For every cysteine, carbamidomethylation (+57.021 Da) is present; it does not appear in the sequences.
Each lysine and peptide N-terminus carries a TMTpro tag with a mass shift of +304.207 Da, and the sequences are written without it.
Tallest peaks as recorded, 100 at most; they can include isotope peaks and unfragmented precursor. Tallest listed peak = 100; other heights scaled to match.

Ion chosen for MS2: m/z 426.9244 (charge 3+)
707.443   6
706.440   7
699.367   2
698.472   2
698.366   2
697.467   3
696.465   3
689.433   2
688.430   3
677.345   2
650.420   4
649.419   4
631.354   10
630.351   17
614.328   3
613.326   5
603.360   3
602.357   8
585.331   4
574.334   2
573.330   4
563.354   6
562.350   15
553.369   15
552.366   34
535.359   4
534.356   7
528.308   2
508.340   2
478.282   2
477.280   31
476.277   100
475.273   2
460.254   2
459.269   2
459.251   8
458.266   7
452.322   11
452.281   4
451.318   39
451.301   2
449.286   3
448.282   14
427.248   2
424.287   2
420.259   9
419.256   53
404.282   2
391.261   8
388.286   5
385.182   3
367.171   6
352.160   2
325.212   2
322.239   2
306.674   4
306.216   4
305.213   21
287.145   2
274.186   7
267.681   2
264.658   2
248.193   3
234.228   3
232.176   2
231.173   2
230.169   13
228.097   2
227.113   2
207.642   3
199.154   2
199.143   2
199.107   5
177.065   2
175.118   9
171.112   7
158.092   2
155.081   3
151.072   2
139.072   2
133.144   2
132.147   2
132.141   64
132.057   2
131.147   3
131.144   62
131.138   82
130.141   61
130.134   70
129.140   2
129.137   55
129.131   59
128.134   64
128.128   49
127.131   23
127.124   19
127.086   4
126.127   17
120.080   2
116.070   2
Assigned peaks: tag reporter 126.13 | internal GP-CO 127.09 | tag reporter 127.12 | tag reporter 127.13 | tag reporter 128.13 | tag reporter 128.13 | tag reporter 129.13 | tag reporter 129.14 | tag reporter 129.14 | tag reporter 130.13 | tag reporter 130.14 | tag reporter 131.14 | tag reporter 131.14 | tag reporter 131.15 | tag reporter 132.14 | tag reporter 132.15 | tag reporter 133.14 | internal GP 155.08 | internal PT-CO 171.11 | internal PT 199.11 | y2-H2O++ 267.68 | cleaved tag 305.21 | cleaved tag isotope 306.22 | y3++ 325.21 | a1 391.26 | b1 419.26 | b1 isotope 420.26 | a2 448.28 | a2 isotope 449.29 | y1 451.32 | y1 isotope 452.32 | b2-H2O 458.27 | b2-NH3 459.25 | b2-H2O isotope 459.27 | b2-NH3 isotope 460.25 | b2 476.28 | b2 isotope 477.28 | b2 2nd isotope 478.28 | y2-H2O 534.36 | y2-H2O isotope 535.36 | y2 552.37 | y2 isotope 553.37 | b3 573.33 | b3 isotope 574.33 | a4 602.36 | a4 isotope 603.36 | b4-NH3 613.33 | b4-NH3 isotope 614.33 | b4 630.35 | b4 isotope 631.35 | y3 649.42 | y3 isotope 650.42 | y4-H2O 688.43 | y4 706.44 | y4 isotope 707.44
Likeliest peptide: NGPGPTK (firm, 98%)
Mods: only the fixed ones
Chemical formula: C44[13C]14H97N11[15N]4O16
Calculated monoisotopic mass: 1277.7589 Da
Precursor error: -5.9 ppm
Cleavages seen: 6 of 6
Observed mass: 1277.751 Da
Residues the ladder does not order: none

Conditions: This sample is of Homo sapiens origin. Conditioned medium (secretome) of IMR-90 fibroblasts; trypsin digestion, TMT labelling, pooling and fractionation; LC-MS/MS on an Orbitrap Fusion Lumos. Recorded for this sample: strain: IMR-90; material: lung fibroblast culture supernatant (secretome); method: TMT multiplexed, Orbitrap Fusion Lumos; extract: tryptic peptides. Digestion enzyme: trypsin.